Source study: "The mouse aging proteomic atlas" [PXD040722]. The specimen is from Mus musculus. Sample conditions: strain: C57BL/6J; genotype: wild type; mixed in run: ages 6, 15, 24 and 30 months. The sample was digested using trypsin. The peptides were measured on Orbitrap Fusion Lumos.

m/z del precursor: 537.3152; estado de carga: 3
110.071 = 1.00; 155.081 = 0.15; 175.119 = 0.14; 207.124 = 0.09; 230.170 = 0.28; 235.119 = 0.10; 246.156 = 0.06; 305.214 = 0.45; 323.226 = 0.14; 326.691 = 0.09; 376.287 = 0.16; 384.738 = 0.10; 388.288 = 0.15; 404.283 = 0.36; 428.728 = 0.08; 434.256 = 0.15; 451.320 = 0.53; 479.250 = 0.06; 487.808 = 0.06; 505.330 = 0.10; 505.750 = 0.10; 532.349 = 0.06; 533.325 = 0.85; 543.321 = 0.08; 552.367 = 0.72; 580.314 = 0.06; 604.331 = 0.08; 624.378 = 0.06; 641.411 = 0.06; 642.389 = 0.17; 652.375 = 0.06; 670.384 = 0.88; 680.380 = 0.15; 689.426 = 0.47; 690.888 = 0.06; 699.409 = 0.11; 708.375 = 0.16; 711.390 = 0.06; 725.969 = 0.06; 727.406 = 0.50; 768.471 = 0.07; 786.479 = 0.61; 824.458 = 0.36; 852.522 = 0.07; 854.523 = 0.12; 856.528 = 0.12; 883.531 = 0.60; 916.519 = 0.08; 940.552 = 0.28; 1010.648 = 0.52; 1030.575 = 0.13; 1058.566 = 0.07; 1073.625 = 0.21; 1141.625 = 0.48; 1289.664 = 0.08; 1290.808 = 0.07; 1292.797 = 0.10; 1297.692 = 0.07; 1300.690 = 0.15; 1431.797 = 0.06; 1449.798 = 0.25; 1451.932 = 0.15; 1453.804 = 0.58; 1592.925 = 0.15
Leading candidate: (tmtpro)-VEHGPPHTK(tmtpro) (almost certain)
PTMs: a TMTpro tag on the N-terminus and a TMTpro tag on K9
Elemental formula: C60[13C]14H118N16[15N]4O19
Calculated monoisotopic mass: 1608.9233 Da
Precursor error: +0.3 ppm
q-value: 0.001
Source protein: Solute carrier family 12 member 7 (Slc12a7, Q9WVL3)
Protein positions: 680-688
Precursor neutral mass: 1608.924 Da
Residues whose order the peaks leave open: none
Fragment ions: 110.071 -> imm(H) | 155.081 -> int. GP | 207.124 -> int. PH-CO | 235.119 -> int. PH | 305.214 -> tag ion | 326.691 -> b3-H2O^2 | 376.287 -> a1 | 384.738 -> y4-H2O^2 | 404.283 -> b1 | 451.320 -> y1 | 505.330 -> a2 | 533.325 -> b2 | 552.367 -> y2 | 580.314 -> b8^2 | 642.389 -> a3 | 652.375 -> b3-H2O | 670.384 -> b3 | 689.426 -> y3 | 699.409 -> a4 | 727.406 -> b4 | 768.471 -> y4-H2O | 786.479 -> y4 | 824.458 -> b5 | 883.531 -> y5 | 940.552 -> y6 | 1030.575 -> a7 | 1058.566 -> b7